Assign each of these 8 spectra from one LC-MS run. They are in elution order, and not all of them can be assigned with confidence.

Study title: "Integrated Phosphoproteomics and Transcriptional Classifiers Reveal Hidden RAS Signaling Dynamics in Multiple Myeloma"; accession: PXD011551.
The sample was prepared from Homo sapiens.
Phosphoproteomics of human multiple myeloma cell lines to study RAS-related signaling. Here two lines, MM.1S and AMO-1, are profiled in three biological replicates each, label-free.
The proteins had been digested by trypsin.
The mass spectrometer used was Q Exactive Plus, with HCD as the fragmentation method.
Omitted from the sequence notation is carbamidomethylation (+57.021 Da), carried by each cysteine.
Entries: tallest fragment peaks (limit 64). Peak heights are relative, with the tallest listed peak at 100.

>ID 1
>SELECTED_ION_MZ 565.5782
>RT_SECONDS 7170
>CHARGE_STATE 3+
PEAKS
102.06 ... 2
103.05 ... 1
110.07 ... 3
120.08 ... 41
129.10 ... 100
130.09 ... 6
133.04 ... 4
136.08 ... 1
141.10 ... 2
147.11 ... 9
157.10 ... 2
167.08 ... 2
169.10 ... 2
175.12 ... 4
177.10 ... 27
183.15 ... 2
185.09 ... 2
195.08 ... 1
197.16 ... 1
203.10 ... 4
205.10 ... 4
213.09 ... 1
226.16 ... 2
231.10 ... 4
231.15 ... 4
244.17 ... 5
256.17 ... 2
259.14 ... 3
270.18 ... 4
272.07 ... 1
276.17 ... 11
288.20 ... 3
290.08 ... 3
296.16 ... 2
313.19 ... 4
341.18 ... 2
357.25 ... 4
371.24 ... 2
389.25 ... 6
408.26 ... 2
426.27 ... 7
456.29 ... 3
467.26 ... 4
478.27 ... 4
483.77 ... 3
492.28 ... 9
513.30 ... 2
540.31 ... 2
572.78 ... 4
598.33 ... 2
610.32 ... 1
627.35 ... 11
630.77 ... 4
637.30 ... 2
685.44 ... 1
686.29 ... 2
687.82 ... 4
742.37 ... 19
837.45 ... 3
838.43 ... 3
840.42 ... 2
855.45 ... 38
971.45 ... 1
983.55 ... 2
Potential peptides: {"GFTECEMTKSS(ph)PLK": "high", "GFTECEMTKS(ph)SPLK": "very low"}
The site of the modification is ambiguous.
Peak labels under the best match: 129.10 (y1-H2O), 120.08 (imm(F)), 177.10 (a2), 147.11 (y1), 426.27 (y4-H3PO4), 130.09 (y1-NH3), 205.10 (b2), 357.25 (y3), 630.77 (y10 2+), 133.04 (imm(C(cam))), 840.42 (y7), 102.06 (imm(E)), 686.29 (y11-H2O 2+), 513.30 (y5-H3PO4)

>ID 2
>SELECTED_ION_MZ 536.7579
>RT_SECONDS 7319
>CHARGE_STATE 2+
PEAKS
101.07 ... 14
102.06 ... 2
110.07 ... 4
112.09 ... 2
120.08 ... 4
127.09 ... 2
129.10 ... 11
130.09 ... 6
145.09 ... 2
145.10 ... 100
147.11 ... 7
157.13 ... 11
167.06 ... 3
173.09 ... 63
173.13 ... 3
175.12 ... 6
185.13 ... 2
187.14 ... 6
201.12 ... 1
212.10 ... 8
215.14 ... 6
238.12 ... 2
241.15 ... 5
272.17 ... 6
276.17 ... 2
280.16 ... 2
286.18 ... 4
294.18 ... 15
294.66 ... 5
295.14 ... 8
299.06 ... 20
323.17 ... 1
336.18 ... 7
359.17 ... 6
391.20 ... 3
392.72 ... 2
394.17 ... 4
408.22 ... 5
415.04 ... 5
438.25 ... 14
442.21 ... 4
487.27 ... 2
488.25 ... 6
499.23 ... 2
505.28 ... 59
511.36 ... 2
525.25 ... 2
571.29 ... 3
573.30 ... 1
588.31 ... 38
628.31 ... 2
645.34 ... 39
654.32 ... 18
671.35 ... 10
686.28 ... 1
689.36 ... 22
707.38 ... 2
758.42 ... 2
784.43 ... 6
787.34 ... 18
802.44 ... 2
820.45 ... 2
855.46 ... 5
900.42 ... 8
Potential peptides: {"TAITT(ph)PNFK": "very high"}
Peak labels: 145.10 (a2), 173.09 (b2), 505.28 (y4), 588.31 (y5-H3PO4), 689.36 (y6-H3PO4), 787.34 (y6), 294.18 (y2), 157.13 (int. AI-CO), 129.10 (y1-H2O), 900.42 (y7), 212.10 (int. PN), 147.11 (y1), 488.25 (y4-NH3), 215.14 (int. IT), 187.14 (int. IT-CO), 130.09 (y1-NH3), 359.17 (int. PNF), 294.66 (y5-H3PO4 2+), 408.22 (y3), 286.18 (b3), 394.17 (y6 2+), 120.08 (imm(F)), 391.20 (y3-NH3), 802.44 (y7-H3PO4), 185.13 (int. AI), 276.17 (y2-H2O), 686.28 (y5)

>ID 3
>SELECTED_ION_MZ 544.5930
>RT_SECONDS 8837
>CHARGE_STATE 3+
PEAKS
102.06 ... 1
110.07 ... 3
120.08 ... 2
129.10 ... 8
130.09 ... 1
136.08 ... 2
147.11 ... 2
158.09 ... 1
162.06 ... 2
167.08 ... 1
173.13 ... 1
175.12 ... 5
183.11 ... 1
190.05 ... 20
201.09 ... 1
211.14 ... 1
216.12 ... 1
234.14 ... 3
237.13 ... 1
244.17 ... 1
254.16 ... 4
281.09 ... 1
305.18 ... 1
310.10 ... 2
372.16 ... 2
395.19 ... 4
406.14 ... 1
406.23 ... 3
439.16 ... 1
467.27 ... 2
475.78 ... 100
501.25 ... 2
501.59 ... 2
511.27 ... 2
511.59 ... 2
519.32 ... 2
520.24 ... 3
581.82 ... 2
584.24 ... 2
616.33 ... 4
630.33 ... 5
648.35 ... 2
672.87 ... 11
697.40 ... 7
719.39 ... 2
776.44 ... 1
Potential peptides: {"(ac)-M(ox)IS(ph)PDPRPSPGLAR": "high"}
Peak labels: 475.78 (y9 2+), 190.05 (b1), 672.87 (y13-H3PO4 2+), 697.40 (y7), 175.12 (y1), 254.16 (int. PR), 616.33 (y12-H3PO4 2+), 162.06 (a1), 467.27 (y9-NH3 2+), 581.82 (y11 2+), 584.24 (b5-H3PO4), 372.16 (b3-H3PO4), 281.09 (int. IS(ph)), 406.14 (b3-CH4SO), 158.09 (y1-NH3)

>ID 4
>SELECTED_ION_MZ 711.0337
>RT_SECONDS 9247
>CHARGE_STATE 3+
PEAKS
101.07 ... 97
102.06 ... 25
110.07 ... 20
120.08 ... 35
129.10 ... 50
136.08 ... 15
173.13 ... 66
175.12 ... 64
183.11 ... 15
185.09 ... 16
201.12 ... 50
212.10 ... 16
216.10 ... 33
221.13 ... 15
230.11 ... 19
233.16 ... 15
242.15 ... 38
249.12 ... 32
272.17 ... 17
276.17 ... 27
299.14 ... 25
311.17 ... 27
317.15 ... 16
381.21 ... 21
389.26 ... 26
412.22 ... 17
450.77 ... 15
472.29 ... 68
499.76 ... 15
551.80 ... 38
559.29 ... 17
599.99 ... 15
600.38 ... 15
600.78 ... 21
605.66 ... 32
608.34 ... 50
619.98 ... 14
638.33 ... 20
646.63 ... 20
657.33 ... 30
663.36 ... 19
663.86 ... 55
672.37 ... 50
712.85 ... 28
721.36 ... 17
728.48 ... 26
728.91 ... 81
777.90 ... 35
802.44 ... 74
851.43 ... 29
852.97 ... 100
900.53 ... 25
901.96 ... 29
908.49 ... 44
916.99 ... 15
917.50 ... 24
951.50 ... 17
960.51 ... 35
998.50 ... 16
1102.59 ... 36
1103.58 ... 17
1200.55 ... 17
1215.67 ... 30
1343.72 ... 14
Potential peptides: {"LSQTFLQLSDGDKKT(ph)LTR": "high", "LSQTFLQLSDGDKKTLT(ph)R": "very low"}
The site of the modification is ambiguous.
Peak labels under the best match: 852.97 (y15-H3PO4 2+), 101.07 (imm(Q)), 728.91 (y13-H3PO4 2+), 802.44 (y14-H3PO4 2+), 472.29 (y4-H3PO4), 173.13 (a2), 175.12 (y1), 672.37 (b6-H2O), 608.34 (y11-H3PO4 2+), 201.12 (b2), 551.80 (y10-H3PO4 2+), 242.15 (int. LQ), 1102.59 (y10-H3PO4), 777.90 (y13 2+), 120.08 (imm(F)), 960.51 (y17-H3PO4 2+), 216.10 (int. SQ), 249.12 (int. TF), 657.33 (y11 2+), 1215.67 (y11-H3PO4), 851.43 (y14 2+), 901.96 (y15 2+), 712.85 (y12-NH3 2+), 311.17 (b3-H2O), 276.17 (y2), 728.48 (y6-H3PO4), 299.14 (int. SQT-H2O), 900.53 (y8-H3PO4), 917.50 (y16-H3PO4 2+ iso1), 600.78 (y10 2+), 230.11 (int. QT), 412.22 (b4-H2O), 559.29 (b5-H2O), 1200.55 (y10), 721.36 (y12 2+), 317.15 (int. SQT), 212.10 (int. QT-H2O), 998.50 (y8), 916.99 (y16-H3PO4 2+), 499.76 (y8 2+), 450.77 (y8-H3PO4 2+), 600.38 (y5-H3PO4), 221.13 (int. TF-CO), 183.11 (b2-H2O), 1343.72 (y12-H3PO4)

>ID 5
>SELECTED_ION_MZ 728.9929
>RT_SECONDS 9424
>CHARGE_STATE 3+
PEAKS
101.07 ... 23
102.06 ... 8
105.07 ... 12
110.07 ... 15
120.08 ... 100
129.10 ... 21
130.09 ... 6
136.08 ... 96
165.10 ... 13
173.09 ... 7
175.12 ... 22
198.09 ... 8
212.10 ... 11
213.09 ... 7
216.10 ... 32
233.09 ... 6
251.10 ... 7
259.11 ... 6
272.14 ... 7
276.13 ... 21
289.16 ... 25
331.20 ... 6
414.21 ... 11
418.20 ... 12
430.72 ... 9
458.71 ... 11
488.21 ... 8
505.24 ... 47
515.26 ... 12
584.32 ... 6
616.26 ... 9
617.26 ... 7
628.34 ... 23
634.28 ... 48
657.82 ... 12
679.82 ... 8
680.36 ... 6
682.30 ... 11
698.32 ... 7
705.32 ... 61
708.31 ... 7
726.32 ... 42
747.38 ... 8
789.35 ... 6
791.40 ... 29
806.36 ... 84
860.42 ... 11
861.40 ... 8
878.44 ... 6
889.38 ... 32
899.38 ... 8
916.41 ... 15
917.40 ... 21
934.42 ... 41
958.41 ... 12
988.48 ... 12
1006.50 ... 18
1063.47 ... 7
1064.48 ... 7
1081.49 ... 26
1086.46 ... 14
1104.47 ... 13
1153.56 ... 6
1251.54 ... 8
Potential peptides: {"RSTS(ph)TLYSQFQTAESENR": "low", "RS(ph)TSTLYSQFQTAESENR": "very low", "RST(ph)STLYSQFQTAESENR": "very low"}
The site of the modification is ambiguous.
Peak labels under the best match: 120.08 (imm(F)), 136.08 (imm(Y)), 806.36 (y7), 705.32 (y6), 634.28 (y5), 505.24 (y4), 726.32 (b6), 934.42 (y8), 216.10 (int. SQ), 889.38 (b7), 791.40 (b7-H3PO4), 1081.49 (y9), 289.16 (y2), 101.07 (imm(Q)), 628.34 (b6-H3PO4), 175.12 (y1), 917.40 (y8-NH3), 276.13 (int. QF), 1006.50 (b9-H3PO4), 916.41 (y8-H2O), 1086.46 (b9-H2O), 1104.47 (b9), 515.26 (b5-H3PO4), 958.41 (b8-H2O), 418.20 (y3), 458.71 (y8-H2O 2+), 414.21 (b4-H3PO4), 616.26 (y5-H2O), 102.06 (imm(E)), 198.09 (int. SQ-H2O), 488.21 (y4-NH3), 1251.54 (b10), 173.09 (int. TA), 617.26 (y5-NH3), 251.10 (int. YS), 272.14 (y2-NH3), 708.31 (b6-H2O), 1153.56 (b10-H3PO4), 233.09 (int. YS-H2O), 878.44 (b8-H3PO4)

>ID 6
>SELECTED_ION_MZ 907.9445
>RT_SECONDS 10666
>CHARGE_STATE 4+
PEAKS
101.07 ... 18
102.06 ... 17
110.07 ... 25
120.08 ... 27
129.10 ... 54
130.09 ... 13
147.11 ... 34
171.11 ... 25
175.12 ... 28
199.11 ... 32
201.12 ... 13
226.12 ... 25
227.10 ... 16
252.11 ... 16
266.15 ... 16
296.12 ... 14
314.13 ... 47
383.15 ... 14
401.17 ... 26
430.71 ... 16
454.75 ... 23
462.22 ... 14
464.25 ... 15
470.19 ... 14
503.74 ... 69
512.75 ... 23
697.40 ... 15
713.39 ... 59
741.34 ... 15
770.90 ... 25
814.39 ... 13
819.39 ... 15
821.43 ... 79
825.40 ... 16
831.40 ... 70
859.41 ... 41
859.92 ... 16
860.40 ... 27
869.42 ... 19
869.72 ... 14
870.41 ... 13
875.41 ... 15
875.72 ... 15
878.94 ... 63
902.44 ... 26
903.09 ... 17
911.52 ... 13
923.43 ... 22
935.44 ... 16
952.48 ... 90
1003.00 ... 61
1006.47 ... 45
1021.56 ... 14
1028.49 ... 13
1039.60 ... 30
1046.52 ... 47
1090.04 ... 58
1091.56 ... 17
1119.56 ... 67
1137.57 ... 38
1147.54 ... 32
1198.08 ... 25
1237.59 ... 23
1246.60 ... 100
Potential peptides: {"T(ph)GLSRSLQTLPTDSSTFDTDTFCPPRPKPVAR": "very low", "TGLS(ph)RSLQTLPTDSSTFDTDTFCPPRPKPVAR": "very low", "TGLSRS(ph)LQTLPTDSSTFDTDTFCPPRPKPVAR": "very low"}
The site of the modification is ambiguous.
Peak labels under the best match: 1246.60 (y22 2+), 952.48 (y16 2+), 821.43 (y14 2+), 831.40 (y22 3+), 503.74 (b9-H2O 2+), 1119.56 (b10-H2O), 878.94 (y15 2+), 1003.00 (y17 2+), 713.39 (y12 2+), 1090.04 (y19 2+), 314.13 (int. PTD), 1046.52 (y18 2+), 1006.47 (b9-H2O), 1137.57 (b10), 1147.54 (y20 2+), 199.11 (int. PT), 1039.60 (b10-H3PO4), 175.12 (y1), 120.08 (imm(F)), 401.17 (int. PTDS), 770.90 (y13 2+), 171.11 (int. GL), 1198.08 (y21 2+), 1237.59 (y22-H2O 2+), 512.75 (b9 2+), 923.43 (b8), 101.07 (imm(Q)), 697.40 (b7-H3PO4), 296.12 (int. PTD-H2O), 462.22 (b8 2+), 201.12 (int. LS)

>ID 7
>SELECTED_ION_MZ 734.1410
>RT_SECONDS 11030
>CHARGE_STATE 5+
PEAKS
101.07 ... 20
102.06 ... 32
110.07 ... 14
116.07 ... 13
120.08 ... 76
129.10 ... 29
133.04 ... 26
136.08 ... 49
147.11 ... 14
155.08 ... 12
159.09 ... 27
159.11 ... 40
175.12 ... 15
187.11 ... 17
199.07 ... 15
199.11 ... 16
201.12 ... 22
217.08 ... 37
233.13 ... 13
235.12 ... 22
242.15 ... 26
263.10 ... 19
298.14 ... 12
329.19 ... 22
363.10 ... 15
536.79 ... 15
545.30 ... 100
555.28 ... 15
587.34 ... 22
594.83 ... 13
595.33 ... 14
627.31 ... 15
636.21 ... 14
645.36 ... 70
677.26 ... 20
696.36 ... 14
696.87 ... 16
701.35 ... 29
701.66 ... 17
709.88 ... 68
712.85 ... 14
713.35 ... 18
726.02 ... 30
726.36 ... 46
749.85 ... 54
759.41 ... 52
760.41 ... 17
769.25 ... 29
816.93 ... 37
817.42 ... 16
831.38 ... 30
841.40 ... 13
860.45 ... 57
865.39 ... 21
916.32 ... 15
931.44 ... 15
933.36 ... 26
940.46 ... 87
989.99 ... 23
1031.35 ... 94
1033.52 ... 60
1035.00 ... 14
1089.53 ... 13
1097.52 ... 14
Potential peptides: {"RGS(ph)DASDFDISEIQSVCSDVETVPQTHRPTPR": "moderate", "RGSDAS(ph)DFDISEIQSVCSDVETVPQTHRPTPR": "very low"}
The site of the modification is ambiguous.
Peak labels under the best match: 545.30 (y9 2+), 1031.35 (b9), 940.46 (y16 2+), 120.08 (imm(F)), 645.36 (y11 2+), 709.88 (y12 2+), 1033.52 (y18 2+), 860.45 (y15 2+), 759.41 (y13 2+), 159.11 (int. SV-CO), 217.08 (int. SE), 816.93 (y14 2+), 102.06 (imm(E)), 769.25 (b7), 133.04 (imm(C(cam))), 933.36 (b9-H3PO4), 242.15 (int. IQ), 989.99 (y17 2+), 201.12 (int. IS), 101.07 (imm(Q)), 263.10 (int. DF), 187.11 (int. SV), 199.11 (int. PT), 199.07 (int. SE-H2O), 916.32 (b8), 536.79 (y9-NH3 2+), 363.10 (int. CSD), 175.12 (y1), 627.31 (y16 3+), 110.07 (imm(H)), 1097.52 (y19 2+), 595.33 (y10 2+ iso1), 636.21 (b6-H2O), 594.83 (y10 2+)

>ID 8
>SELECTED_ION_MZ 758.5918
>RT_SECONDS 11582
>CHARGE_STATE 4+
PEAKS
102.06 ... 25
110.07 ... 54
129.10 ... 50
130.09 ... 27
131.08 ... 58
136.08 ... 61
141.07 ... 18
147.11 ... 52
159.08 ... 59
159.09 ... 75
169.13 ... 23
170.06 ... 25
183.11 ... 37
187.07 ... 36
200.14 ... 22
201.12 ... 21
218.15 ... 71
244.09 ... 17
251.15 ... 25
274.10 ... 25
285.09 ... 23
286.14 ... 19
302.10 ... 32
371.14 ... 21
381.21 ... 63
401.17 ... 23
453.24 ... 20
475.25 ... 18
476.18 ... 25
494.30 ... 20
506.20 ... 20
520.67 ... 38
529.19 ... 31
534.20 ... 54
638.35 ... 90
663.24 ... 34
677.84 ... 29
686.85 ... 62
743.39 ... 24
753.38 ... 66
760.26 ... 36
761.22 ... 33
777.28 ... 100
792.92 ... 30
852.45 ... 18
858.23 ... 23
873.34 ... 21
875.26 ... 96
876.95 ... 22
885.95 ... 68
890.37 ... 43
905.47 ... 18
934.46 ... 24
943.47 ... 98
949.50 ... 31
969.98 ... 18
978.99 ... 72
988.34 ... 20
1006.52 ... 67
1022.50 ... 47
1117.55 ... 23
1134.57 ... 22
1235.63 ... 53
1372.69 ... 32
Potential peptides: {"WDS(ph)YENLSADGEVLHTQGPVDGSLYAK": "very high"}
Peak labels: 777.28 (b6-H3PO4), 943.47 (y18 2+), 875.26 (b6), 638.35 (y6), 159.09 (imm(W)), 978.99 (y19 2+), 218.15 (y2), 885.95 (y17 2+), 1006.52 (y10), 753.38 (y7), 381.21 (y3), 686.85 (y13 2+), 136.08 (imm(Y)), 159.08 (int. SA), 131.08 (int. SA-CO), 110.07 (imm(H)), 534.20 (b4-H3PO4), 1235.63 (y12), 147.11 (y1), 129.10 (y1-H2O), 1022.50 (y20 2+), 890.37 (b7-H3PO4), 187.07 (int. AD), 663.24 (b5-H3PO4), 761.22 (b5), 1372.69 (y13), 302.10 (int. DGE), 949.50 (y9), 792.92 (y15 2+), 677.84 (y13-H2O 2+), 130.09 (y1-NH3), 102.06 (imm(E)), 274.10 (int. SAD), 251.15 (int. LH), 743.39 (y14 2+), 934.46 (y18-H2O 2+), 858.23 (b6-NH3), 401.17 (int. DGEV), 1117.55 (y11-NH3), 876.95 (y17-H2O 2+), 1134.57 (y11), 200.14 (y2-H2O), 201.12 (y2-NH3), 371.14 (b3-H3PO4), 494.30 (y4), 988.34 (b7), 286.14 (int. GEV), 141.07 (int. SA-H2O), 852.45 (y8), 969.98 (y19-H2O 2+), 475.25 (y9 2+), 244.09 (int. EN)